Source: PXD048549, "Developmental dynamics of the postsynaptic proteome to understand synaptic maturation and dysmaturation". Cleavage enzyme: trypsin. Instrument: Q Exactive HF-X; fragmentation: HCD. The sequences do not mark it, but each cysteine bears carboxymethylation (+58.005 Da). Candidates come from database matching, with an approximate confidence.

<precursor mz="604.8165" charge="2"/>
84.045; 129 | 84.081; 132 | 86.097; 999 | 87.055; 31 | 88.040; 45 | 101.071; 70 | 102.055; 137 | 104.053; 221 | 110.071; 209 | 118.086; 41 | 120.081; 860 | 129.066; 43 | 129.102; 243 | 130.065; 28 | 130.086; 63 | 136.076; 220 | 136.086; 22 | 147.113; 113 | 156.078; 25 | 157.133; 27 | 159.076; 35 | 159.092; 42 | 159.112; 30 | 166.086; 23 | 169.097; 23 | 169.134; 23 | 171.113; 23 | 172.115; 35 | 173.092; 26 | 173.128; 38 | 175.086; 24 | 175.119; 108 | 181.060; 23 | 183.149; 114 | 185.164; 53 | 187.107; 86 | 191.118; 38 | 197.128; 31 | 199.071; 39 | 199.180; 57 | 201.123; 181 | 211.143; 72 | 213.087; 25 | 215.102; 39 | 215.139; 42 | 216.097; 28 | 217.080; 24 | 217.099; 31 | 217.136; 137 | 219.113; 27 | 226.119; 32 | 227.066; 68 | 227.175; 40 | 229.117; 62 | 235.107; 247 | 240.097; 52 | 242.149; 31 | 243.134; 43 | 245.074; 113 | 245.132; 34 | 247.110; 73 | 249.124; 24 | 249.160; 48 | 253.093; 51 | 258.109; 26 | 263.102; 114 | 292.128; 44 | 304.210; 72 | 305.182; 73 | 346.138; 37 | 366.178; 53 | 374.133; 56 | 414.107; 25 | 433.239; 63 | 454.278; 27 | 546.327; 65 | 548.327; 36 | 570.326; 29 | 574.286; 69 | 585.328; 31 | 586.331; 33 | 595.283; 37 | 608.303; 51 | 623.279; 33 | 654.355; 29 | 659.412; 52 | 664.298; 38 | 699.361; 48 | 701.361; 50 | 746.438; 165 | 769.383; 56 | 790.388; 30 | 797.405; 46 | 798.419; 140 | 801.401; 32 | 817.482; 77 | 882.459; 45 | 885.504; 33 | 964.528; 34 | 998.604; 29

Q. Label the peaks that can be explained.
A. 84.045 -> immonium E-H2O; 84.081 -> immonium K-NH3; 86.097 -> immonium L/I; 88.040 -> immonium D; 101.071 -> immonium Q; 102.055 -> a1; 120.081 -> immonium F; 129.102 -> y1-H2O; 130.086 -> y1-NH3; 147.113 -> y1; 201.123 -> y2-NH3; 217.080 -> a2; 227.066 -> b2-H2O; 245.074 -> b2; 305.182 -> y3; 374.133 -> b3-H2O; 433.239 -> y4; 546.327 -> y5; 659.412 -> y6; 746.438 -> y7; 817.482 -> y8; 964.528 -> y9

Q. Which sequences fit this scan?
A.
* EDFASLLQSAK, 90%

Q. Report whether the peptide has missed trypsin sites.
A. Missed cleavages: none.

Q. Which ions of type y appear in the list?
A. y1, y3, y4, y5, y6, y7, y8 and y9.

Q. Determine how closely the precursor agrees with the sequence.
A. The m/z calculates to 604.8115, so the error is +8.3 ppm.

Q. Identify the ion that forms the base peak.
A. The signal at m/z 86.097 is annotated immonium L/I: the immonium ion of leucine or isoleucine.